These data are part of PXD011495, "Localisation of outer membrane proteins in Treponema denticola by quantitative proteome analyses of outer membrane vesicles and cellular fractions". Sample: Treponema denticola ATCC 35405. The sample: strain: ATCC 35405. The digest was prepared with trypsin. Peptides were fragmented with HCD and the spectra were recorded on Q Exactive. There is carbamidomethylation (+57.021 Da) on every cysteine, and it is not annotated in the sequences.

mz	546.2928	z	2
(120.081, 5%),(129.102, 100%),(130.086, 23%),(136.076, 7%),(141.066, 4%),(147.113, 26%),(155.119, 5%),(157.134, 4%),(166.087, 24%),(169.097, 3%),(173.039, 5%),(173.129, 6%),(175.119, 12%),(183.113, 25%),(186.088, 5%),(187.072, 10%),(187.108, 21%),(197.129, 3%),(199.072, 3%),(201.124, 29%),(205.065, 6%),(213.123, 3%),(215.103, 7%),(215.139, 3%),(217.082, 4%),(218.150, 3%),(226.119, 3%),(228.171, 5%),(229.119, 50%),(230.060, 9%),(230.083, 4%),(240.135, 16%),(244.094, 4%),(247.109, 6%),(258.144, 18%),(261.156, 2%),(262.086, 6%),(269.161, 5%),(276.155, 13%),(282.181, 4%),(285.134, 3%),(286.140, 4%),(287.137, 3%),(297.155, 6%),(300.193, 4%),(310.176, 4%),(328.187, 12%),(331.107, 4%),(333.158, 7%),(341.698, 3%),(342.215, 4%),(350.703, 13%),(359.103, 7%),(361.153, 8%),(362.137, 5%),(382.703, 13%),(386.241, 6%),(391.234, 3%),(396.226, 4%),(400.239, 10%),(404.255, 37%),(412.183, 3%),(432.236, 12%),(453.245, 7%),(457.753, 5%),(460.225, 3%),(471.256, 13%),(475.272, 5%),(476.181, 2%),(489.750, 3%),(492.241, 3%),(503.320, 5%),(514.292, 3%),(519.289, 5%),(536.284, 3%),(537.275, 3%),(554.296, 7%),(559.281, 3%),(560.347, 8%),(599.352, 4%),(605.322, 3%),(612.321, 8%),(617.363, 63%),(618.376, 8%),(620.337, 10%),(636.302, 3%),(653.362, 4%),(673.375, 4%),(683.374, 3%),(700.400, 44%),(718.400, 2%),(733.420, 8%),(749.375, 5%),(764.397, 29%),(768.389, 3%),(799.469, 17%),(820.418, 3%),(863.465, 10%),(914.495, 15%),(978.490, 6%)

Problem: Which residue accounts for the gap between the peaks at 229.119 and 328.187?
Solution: The observed gap, 99.068, agrees with the residue mass of valine (V), 99.068.

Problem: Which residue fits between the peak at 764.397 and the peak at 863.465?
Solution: The separation is 99.068, consistent with valine (V) at residue mass 99.068.

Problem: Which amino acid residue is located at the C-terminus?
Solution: It is lysine (K).

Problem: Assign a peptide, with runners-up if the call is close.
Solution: LDVM[+15.9949]GGVKEK
Match probability: 99%

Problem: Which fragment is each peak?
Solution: 147.113 -> y1 | 276.155 -> y2 | 404.255 -> y3 | 503.320 -> y4 | 617.363 -> y6 | 764.397 -> y7 | 382.703 -> y7++ | 863.465 -> y8 | 432.236 -> y8++ | 978.490 -> y9 | 489.750 -> y9++ | 229.119 -> b2 | 328.187 -> b3 | 129.102 -> y1-H2O | 130.086 -> y1-NH3 | 258.144 -> y2-H2O | 386.241 -> y3-H2O | 599.352 -> y6-H2O | 700.400 -> y7-CH4SO | 350.703 -> y7-CH4SO++ | 799.469 -> y8-CH4SO | 400.239 -> y8-CH4SO++ | 914.495 -> y9-CH4SO | 457.753 -> y9-CH4SO++ | 310.176 -> b3-H2O | 201.124 -> a2 | 300.193 -> a3 | 514.292 -> precursor-CH4SO++ | 262.086 -> int M[+15.9949]GG | 342.215 -> int GGVK | 361.153 -> int VM[+15.9949]GG | 362.137 -> int DVM[+15.9949]

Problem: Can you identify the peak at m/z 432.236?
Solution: m/z 432.236 is y8++: the last 8 residues (VMGGVKEK), charge 2+.

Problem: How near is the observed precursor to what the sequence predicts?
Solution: Referenced to the computed m/z of 546.2919, the error is +1.6 ppm.

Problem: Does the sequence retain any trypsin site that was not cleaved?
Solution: Missed cleavages: 1; C-terminal to K8.